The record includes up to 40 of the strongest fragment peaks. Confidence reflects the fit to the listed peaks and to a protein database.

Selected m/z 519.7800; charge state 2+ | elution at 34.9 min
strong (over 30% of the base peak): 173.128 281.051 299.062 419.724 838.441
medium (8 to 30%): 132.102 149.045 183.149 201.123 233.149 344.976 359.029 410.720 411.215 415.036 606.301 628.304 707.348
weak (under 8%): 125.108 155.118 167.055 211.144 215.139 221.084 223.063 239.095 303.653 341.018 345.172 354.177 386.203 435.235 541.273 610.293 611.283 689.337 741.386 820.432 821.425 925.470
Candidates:
#1 LSPISHGNTI	0.90
Mass error: -4.9 ppm
Organism: Homo sapiens
Precursor neutral mass: 1037.545 Da
Annotated peaks:
* 132.102 = y1 +I
* 233.149 = y2 +T
* 541.273 = y5 +HGN
* 628.304 = y6 +S
* 741.386 = y7 +I
* 838.441 = y8 +P
* 419.724 = y8 2+
* 925.470 = y9 +S
* 201.123 = b2 +LS
* 215.139 = y2-H2O
* 386.203 = y4-H2O
* 610.293 = y6-H2O
* 611.283 = y6-NH3
* 820.432 = y8-H2O
* 410.720 = y8-H2O 2+
* 411.215 = y8-NH3 2+
* 173.128 = a2
* 183.149 = int. PI-CO
* 211.144 = int. PI
* 435.235 = int. PISH
* 606.301 = int. PISHGN

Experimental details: Taxonomy: Homo sapiens. The peptide ions were fragmented by HCD.